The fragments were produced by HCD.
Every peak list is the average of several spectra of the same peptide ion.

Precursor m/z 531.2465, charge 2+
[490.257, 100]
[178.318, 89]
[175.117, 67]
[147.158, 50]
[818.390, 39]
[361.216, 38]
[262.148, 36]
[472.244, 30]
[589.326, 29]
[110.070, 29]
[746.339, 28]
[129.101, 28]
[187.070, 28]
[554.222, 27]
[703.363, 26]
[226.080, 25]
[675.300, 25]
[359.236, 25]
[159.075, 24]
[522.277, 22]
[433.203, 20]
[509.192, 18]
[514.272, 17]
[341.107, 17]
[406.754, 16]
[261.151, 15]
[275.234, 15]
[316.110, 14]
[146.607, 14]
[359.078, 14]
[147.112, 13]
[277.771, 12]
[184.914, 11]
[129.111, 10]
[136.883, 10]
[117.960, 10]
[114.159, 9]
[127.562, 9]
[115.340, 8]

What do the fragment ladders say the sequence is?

Precursor (2+) at m/z 531.2465: neutral mass 1060.478 Da.

The y series goes from the C-terminus, and its starting value is water plus a proton (19.018):
y1 175.117: +156.099 = R
y2 262.148: +87.031 = S
y3 361.216: +99.068 = V
y4 490.257: +129.041 = E
y5 589.326: +99.069 = V
y6 703.363: +114.037 = N
y7 818.390: +115.027 = D
Mass difference, last y ion to MH+: 243.10 = tentatively D + Q, or E + N, or G + W, order unknown

Combined: <243.10>DNVEVSR. These steps give only the mass of each gap.

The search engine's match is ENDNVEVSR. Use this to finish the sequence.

The gap of 243.10 is EN, calculated 243.086.
Calculated mass 1060.479 Da; observed 1060.478 Da.

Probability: 99%
Identified fragments: 129.111 R immonium, 175.117 y1, 226.080 b2-18, 262.148 y2, 341.107 b3-18, 361.216 y3, 472.244 y4-18, 490.257 y4, 554.222 b5-18, 589.326 y5, 703.363 y6, 818.390 y7